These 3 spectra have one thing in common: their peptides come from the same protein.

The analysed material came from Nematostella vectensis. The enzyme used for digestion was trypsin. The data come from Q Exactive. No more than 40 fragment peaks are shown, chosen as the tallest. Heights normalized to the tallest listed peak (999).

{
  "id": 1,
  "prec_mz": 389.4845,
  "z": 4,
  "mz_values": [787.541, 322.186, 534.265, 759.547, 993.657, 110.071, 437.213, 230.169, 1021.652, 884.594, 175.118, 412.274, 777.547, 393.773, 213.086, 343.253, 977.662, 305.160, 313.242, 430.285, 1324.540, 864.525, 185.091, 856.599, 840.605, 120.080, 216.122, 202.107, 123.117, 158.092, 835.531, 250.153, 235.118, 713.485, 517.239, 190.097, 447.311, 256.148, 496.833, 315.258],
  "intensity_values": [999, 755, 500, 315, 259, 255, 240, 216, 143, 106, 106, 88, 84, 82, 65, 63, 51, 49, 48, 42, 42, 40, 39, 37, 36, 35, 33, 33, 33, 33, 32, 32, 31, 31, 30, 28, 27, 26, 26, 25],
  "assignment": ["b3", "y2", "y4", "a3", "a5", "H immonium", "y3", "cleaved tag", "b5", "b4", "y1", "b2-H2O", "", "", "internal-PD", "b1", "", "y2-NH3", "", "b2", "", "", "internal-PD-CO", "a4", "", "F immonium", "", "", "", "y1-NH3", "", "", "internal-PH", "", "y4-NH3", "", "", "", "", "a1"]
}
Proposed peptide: (tmt)-ISK(tmt)PHPDFR, 99%

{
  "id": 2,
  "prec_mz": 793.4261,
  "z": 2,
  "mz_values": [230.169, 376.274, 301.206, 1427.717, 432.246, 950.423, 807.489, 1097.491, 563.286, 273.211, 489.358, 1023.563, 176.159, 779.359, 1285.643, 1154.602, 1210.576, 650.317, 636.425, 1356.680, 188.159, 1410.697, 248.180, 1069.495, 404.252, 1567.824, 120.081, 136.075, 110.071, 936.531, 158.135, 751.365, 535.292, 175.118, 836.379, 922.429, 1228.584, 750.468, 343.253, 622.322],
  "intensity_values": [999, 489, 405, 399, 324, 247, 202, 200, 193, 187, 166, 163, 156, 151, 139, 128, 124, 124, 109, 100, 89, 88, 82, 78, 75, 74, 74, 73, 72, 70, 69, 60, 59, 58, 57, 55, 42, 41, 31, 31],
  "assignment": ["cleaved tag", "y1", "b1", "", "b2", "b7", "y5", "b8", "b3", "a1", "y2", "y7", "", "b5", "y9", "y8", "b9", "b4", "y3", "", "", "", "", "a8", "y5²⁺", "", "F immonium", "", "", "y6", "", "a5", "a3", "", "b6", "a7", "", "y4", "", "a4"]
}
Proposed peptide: (tmt)-AMMSEGNFLK(tmt), 99%

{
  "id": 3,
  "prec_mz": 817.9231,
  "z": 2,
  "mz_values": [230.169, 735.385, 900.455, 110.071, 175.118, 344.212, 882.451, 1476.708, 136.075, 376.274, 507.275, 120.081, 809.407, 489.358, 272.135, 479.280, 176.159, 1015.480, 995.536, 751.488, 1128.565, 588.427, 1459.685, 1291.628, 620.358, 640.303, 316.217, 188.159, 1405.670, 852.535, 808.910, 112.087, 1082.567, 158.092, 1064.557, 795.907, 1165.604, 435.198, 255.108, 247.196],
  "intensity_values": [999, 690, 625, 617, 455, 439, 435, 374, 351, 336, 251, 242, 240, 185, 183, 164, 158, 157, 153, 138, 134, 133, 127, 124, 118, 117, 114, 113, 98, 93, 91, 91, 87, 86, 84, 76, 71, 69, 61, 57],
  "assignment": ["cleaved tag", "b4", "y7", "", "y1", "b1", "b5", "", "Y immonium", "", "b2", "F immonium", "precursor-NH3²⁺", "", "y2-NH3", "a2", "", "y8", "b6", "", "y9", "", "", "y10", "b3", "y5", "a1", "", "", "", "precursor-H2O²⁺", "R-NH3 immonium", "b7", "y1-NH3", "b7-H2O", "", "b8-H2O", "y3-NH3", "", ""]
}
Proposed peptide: (tmt)-NYLDFISTYNR, 99%

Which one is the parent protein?
AAA+ ATPase domain-containing protein (NEMVEDRAFT_v1g245829, A7SK91).